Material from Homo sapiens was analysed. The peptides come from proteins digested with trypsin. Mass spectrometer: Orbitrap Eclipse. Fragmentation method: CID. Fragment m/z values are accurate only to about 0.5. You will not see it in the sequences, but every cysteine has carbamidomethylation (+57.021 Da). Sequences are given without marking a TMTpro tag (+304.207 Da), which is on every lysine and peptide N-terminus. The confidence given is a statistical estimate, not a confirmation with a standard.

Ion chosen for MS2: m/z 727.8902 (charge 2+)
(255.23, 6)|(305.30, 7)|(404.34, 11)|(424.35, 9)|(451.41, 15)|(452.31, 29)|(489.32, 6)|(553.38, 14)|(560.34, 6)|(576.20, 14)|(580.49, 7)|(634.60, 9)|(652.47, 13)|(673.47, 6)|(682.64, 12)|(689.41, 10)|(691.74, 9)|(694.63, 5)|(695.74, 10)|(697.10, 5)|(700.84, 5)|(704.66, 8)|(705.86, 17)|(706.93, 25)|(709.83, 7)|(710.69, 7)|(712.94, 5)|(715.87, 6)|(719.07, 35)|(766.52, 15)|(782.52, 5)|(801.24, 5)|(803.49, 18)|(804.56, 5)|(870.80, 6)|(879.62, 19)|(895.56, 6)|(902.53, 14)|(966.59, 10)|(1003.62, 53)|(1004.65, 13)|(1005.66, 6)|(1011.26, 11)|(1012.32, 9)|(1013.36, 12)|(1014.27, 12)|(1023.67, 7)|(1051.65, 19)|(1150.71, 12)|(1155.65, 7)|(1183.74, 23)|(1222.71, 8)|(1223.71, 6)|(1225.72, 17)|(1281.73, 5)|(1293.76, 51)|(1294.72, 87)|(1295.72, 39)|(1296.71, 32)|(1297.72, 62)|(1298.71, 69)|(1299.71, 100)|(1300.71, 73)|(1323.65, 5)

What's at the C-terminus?
R, that is, arginine.

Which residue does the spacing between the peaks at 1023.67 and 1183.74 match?
With a residue mass of 160.03, cysteine (C) with carbamidomethylation matches the gap of 160.07.

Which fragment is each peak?
489.32 [y4], 576.20 [y5], 689.41 [y6], 803.49 [y7], 902.53 [y8], 1003.62 [y9], 452.31 [b1], 553.38 [b2], 652.47 [b3], 766.52 [b4], 879.62 [b5], 966.59 [b6], 1023.67 [b7], 1183.74 [b8], 255.23 [y2-NH3], 634.60 [b3-H2O], 424.35 [a1], 1155.65 [a8], 719.07 [parent-H2O^2], 804.56 [y7 M+1], 1004.65 [y9 M+1]

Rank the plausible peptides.
FTVNLSGCPR [0.99]